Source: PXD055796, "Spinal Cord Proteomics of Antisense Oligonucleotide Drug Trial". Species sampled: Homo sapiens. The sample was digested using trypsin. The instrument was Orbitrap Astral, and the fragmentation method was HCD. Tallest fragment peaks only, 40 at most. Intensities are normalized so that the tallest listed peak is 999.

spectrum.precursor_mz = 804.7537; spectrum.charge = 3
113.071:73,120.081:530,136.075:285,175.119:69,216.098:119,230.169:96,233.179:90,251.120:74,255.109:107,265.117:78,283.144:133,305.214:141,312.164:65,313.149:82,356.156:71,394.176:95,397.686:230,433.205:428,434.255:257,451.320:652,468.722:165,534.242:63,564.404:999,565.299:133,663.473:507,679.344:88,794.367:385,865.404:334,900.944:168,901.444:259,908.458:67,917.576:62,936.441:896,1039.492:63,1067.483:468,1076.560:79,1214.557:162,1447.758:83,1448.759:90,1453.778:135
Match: (+304.21)-EMNDAAMFYTNR(+0.98)VLK(+304.21), almost certain, 99%
PTMs: a TMTpro tag on the N-terminus, citrullination on R12 and a TMTpro tag on K15
Matched intensity: 69%
Protein: Adenylyl cyclase-associated protein 1 (CAP1, Q01518)
Position in protein: 156-170
Organism: Homo sapiens
Residues whose order the peaks leave open: Y9-R12
Annotation:
564.404,y2
936.441,b6
451.320,y1
120.081,imm F
663.473,y3
1067.483,b7
794.367,b4
865.404,b5
136.075,imm Y
434.255,b1
1214.557,b8
305.214,intact tag
565.299,b2
216.098,int. TN
679.344,b3
265.117,int. YT
1039.492,a7
917.576,y5-NH3